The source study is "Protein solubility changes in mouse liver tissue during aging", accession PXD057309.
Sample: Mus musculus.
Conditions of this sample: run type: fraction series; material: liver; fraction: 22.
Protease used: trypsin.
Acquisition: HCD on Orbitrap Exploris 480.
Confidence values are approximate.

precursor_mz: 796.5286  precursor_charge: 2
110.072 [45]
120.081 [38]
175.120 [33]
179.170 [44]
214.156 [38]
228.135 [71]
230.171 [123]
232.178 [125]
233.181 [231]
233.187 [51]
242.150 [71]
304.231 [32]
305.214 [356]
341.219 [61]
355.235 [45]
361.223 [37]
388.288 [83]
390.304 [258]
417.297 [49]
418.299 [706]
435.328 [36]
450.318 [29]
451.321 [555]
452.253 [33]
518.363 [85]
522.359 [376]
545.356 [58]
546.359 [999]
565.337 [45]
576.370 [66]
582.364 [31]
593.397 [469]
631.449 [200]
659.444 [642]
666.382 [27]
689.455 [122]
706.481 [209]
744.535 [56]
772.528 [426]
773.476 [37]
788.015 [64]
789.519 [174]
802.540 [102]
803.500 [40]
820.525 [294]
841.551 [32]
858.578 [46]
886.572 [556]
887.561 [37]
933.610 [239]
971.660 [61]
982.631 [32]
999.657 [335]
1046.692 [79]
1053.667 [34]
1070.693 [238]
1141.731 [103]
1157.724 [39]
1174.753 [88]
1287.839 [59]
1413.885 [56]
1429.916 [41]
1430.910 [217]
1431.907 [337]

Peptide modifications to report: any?
Yes, the peptide is modified: a TMTpro tag on the N-terminus and a TMTpro tag on K9.

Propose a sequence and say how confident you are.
{"[TMTpro]-LQILNLAAK[TMTpro]": 0.99}

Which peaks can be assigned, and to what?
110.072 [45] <?>
120.081 [38] <?>
175.120 [33] <?>
179.170 [44] <?>
214.156 [38] <int QI-CO>
228.135 [71] <int LN>
230.171 [123] <?>
232.178 [125] <?>
233.181 [231] <?>
233.187 [51] <?>
242.150 [71] <int QI>
304.231 [32] <?>
305.214 [356] <whole tag>
341.219 [61] <int ILN>
355.235 [45] <int QIL>
361.223 [37] <?>
388.288 [83] <?>
390.304 [258] <a1+>
417.297 [49] <?>
418.299 [706] <b1+>
435.328 [36] <?>
450.318 [29] <?>
451.321 [555] <y1+>
452.253 [33] <?>
518.363 [85] <a2+>
522.359 [376] <y2+>
545.356 [58] <?>
546.359 [999] <b2+>
565.337 [45] <?>
576.370 [66] <y3-NH3+>
582.364 [31] <?>
593.397 [469] <y3+>
631.449 [200] <a3+>
659.444 [642] <b3+>
666.382 [27] <?>
689.455 [122] <y4-NH3+>
706.481 [209] <y4+>
744.535 [56] <a4+>
772.528 [426] <b4+>
773.476 [37] <?>
788.015 [64] <parent-NH3++>
789.519 [174] <?>
802.540 [102] <?>
803.500 [40] <y5-NH3+>
820.525 [294] <y5+>
841.551 [32] <?>
858.578 [46] <a5+>
886.572 [556] <b5+>
887.561 [37] <?>
933.610 [239] <y6+>
971.660 [61] <a6+>
982.631 [32] <b6-NH3+>
999.657 [335] <b6+>
1046.692 [79] <y7+>
1053.667 [34] <b7-NH3+>
1070.693 [238] <b7+>
1141.731 [103] <b8+>
1157.724 [39] <y8-NH3+>
1174.753 [88] <y8+>
1287.839 [59] <?>
1413.885 [56] <?>
1429.916 [41] <?>
1430.910 [217] <?>
1431.907 [337] <?>

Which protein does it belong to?
AP-3 complex subunit beta-1 (Ap3b1, Q9Z1T1), residues 535 to 543.

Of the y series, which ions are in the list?
y1, y2, y3, y4, y5, y6, y7 and y8.